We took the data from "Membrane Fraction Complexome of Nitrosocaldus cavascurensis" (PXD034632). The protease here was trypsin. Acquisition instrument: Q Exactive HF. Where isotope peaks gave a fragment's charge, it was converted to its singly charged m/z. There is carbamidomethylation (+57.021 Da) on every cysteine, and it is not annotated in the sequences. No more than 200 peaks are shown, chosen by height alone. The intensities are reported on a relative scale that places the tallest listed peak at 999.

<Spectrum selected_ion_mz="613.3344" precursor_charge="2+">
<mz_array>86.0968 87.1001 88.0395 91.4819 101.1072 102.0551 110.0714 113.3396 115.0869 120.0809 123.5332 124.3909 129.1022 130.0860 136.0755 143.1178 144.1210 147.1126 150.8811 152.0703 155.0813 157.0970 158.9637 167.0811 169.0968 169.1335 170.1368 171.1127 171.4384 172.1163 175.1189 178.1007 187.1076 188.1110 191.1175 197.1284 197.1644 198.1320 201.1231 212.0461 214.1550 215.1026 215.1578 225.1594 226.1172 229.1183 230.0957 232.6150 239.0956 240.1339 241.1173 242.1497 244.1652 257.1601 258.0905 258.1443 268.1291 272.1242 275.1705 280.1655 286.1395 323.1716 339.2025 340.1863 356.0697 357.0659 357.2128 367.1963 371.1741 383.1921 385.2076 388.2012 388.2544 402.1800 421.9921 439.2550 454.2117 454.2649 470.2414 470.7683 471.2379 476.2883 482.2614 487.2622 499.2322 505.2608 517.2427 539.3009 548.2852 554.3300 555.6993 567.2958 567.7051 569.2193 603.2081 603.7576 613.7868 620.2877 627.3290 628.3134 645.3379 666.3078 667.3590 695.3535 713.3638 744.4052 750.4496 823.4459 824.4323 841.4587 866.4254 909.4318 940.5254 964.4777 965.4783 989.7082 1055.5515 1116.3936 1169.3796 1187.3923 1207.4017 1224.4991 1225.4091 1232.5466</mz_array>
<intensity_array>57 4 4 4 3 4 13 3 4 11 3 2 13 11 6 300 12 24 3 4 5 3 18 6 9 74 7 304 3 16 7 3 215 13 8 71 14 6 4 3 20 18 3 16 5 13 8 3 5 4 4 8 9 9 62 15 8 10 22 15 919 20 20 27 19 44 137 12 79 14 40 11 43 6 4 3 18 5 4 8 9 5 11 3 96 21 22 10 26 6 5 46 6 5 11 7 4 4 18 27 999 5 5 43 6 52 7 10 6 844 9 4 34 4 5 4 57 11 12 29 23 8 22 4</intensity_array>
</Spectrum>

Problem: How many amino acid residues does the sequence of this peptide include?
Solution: Number of residues: 11.

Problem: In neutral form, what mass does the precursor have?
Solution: Multiplying (m/z − 1.00728) by 2 gives a neutral mass of 1224.654 Da.

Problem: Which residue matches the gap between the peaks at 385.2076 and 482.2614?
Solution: Difference 97.0538, in line with proline (P) (residue mass 97.0528).

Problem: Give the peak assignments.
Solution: 147.1126 [y1] | 275.1705 [y2] | 388.2544 [y3] | 548.2852 [y4] | 645.3379 [y5] | 323.1716 [y5(2+)] | 744.4052 [y6] | 841.4587 [y7] | 940.5254 [y8] | 470.7683 [y8(2+)] | 1055.5515 [y9] | 171.1127 [b2] | 286.1395 [b3] | 385.2076 [b4] | 482.2614 [b5] | 129.1022 [y1-H2O] | 130.0860 [y1-NH3] | 257.1601 [y2-H2O] | 628.3134 [y5-NH3] | 824.4323 [y7-NH3] | 268.1291 [b3-H2O] | 367.1963 [b4-H2O] | 143.1178 [a2] | 258.1443 [a3] | 357.2128 [a4] | 454.2649 [a5] | 169.1335 [int VP-CO] | 187.1076 [int DV-CO] | 197.1284 [int VP] | 201.1231 [int ID-CO] | 214.1550 [int LQ-CO] | 215.1026 [int DV] | 229.1183 [int ID] | 230.0957 [int PC-CO] | 242.1497 [int LQ] | 258.0905 [int PC] | 371.1741 [int PCL] | 402.1800 [int CLQ] | 454.2117 [int PVPC] | 470.2414 [int VPCL] | 499.2322 [int PCLQ] | 567.2958 [int PVPCL] | 695.3535 [int PVPCLQ] | 86.0968 [L/I immonium] | 88.0395 [D immonium] | 101.1072 [K immonium] | 87.1001 [L/I immonium M+1] | 144.1210 [a2 M+1] | 170.1368 [int VP-CO M+1] | 172.1163 [b2 M+1] | 188.1110 [int DV-CO M+1] | 198.1320 [int VP M+1] | 215.1578 [int LQ-CO M+1]

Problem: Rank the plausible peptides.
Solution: GIDVPVPCLQK (0.99)

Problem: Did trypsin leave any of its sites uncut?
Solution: Missed sites: 0.